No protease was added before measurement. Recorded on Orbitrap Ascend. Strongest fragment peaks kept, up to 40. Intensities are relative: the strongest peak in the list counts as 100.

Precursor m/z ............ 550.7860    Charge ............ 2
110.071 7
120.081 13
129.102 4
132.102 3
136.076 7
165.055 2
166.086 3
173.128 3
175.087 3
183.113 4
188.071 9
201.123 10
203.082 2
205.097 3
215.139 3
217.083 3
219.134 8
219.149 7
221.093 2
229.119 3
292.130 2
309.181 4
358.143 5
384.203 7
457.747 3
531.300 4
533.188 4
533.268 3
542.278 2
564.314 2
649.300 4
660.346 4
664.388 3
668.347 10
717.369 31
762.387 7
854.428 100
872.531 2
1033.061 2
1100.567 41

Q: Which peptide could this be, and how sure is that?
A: FVHGEGLRW
Estimated probability: 99%

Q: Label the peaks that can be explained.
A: {"205.097": "y1", "531.300": "y4", "660.346": "y5", "717.369": "y6", "854.428": "y7", "384.203": "b3", "219.149": "a2", "542.278": "parent-NH3^2", "1100.567": "parent", "110.071": "Imm-H", "120.081": "Imm-F"}

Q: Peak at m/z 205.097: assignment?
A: The peak at m/z 205.097 belongs to y1, i.e. the last residue (W), charge 1+.

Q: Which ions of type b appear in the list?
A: b3.